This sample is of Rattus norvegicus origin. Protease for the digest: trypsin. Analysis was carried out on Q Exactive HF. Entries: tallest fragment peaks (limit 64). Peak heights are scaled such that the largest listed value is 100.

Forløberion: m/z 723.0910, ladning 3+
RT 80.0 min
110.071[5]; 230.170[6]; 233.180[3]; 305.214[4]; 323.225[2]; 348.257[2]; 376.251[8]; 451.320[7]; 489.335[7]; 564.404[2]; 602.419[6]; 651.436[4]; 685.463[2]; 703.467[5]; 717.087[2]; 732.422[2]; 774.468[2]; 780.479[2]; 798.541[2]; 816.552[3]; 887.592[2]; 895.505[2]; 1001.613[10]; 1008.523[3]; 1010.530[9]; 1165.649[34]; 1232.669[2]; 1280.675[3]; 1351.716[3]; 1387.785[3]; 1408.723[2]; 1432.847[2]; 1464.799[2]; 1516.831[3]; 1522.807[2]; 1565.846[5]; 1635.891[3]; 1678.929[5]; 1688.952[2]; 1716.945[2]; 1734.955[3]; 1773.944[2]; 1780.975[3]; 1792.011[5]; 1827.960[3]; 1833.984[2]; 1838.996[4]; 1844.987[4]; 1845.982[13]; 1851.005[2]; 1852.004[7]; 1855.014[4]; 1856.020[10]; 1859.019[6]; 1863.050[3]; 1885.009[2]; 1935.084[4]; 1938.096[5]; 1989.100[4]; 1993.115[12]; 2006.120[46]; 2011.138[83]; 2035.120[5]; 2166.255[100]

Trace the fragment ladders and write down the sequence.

At charge 3+, a precursor m/z of 723.0910 gives a neutral mass of 2166.251 Da.

For the y series, read from the C-terminus and start from water plus a proton (19.018):
y1 451.320: +432.302 = K(+304.21)
y2 564.404: +113.084 = L/I
y3 651.436: +87.032 = S
y4 780.479: +129.043 = E
y5 895.505: +115.026 = D
y 1165.649: +270.144 = possibly N + R (order not shown)
y 1280.675: +115.026 = D
y 1351.716: +71.041 = A
y 1464.799: +113.083 = L/I
y 1565.846: +101.047 = T
y 1678.929: +113.083 = L/I
y 1792.011: +113.082 = L/I
Last y -> MH+ (whole peptide): 375.25 = A with the terminal +304.21

b fragments, read from the N-terminus, starting with one proton (1.007):
b1 376.251: +375.244 = A with the terminal +304.21
b2 489.335: +113.084 = L/I
b3 602.419: +113.084 = L/I
b4 703.467: +101.048 = T
b5 816.552: +113.085 = L/I
b6 887.592: +71.040 = A
b 1387.785: +500.193 = residues not identified by this step
b 1516.831: +129.046 = E
b 1716.945: +200.114 = possibly L/I + S, or T + V (order not shown)
What remains between the final b ion and the whole peptide (MH+, less water)? 432.30 = K(+304.21)

That gives [TMTpro]-ALLTLAD[gap 270.144]DESLK[TMTpro]; these steps do not settle the rest. Leu and Ile weigh the same, so both are written L.

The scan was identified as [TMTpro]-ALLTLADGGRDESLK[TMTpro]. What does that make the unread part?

270.144 = GGR (calculated 270.144)
Whole peptide: calculated 2166.251 Da, measured 2166.251.

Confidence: 99%
Peak identities:
tag ion	305.214
a1	348.257
b1	376.251
y1	451.320
b2	489.335
y2	564.404
b3	602.419
y3	651.436
b4-H2O	685.463
b4	703.467
precursor-H2O^3	717.087
y4	780.479
b5-H2O	798.541
b5	816.552
b6	887.592
y5	895.505
y8	1165.649
y9	1280.675
y10	1351.716
b11	1387.785
y11	1464.799
b12	1516.831
y12	1565.846
y13	1678.929
a14	1688.952
b14	1716.945
y14	1792.011